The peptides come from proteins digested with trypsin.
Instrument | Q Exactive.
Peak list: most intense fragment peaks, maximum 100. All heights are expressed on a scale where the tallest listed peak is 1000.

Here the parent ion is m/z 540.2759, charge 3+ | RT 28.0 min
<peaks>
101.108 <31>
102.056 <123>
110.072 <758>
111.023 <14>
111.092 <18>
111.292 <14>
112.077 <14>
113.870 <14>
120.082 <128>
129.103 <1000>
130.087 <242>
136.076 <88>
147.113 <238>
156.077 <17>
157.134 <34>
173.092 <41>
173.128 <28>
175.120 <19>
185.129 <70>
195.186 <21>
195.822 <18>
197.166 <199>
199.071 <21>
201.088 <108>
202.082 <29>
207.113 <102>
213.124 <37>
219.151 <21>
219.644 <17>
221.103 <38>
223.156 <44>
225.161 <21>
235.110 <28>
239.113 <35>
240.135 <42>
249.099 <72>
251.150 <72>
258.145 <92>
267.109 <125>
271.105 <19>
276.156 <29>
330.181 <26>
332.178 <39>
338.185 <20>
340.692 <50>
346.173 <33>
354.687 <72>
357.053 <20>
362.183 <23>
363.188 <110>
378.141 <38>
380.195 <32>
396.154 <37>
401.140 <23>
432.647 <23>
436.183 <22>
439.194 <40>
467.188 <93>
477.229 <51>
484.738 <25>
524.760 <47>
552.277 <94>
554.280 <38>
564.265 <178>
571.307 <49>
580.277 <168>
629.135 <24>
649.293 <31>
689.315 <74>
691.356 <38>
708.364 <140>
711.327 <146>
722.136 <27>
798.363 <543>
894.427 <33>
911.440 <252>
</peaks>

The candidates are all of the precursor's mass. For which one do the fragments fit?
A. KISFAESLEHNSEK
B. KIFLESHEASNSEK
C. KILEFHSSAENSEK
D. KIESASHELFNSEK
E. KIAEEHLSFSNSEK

E.

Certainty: 0.99
Fragment matches:
m/z 147.113: y1
m/z 276.156: y2
m/z 363.188: y3
m/z 477.229: y4
m/z 564.265: y5
m/z 711.327: y6
m/z 798.363: y7
m/z 911.440: y8
m/z 524.760: y9²⁺
m/z 689.315: y12²⁺
m/z 571.307: b5
m/z 708.364: b6
m/z 354.687: b6²⁺
m/z 129.103: y1-H2O
m/z 130.087: y1-NH3
m/z 258.145: y2-H2O
m/z 173.092: y3-H2O²⁺
m/z 894.427: y8-NH3
m/z 580.277: y10-H2O²⁺
m/z 225.161: b2-NH3
m/z 213.124: b4-NH3²⁺
m/z 554.280: b5-NH3
m/z 346.173: b6-NH3²⁺
m/z 101.108: a1
m/z 157.134: int IA-CO
m/z 185.129: int IA
m/z 201.088: int AE
m/z 202.082: int SN
m/z 207.113: int SF-CO
m/z 223.156: int HL-CO
m/z 235.110: int SF
m/z 239.113: int EH-CO
m/z 249.099: int EH-H2O
m/z 251.150: int HL
m/z 267.109: int EH
m/z 338.185: int HLS
m/z 362.183: int EHL-H2O
m/z 378.141: int EEH-H2O
m/z 380.195: int EHL
m/z 396.154: int EEH
m/z 436.183: int SFSN
m/z 467.188: int AEEH
m/z 102.056: Imm-E
m/z 110.072: Imm-H
m/z 120.082: Imm-F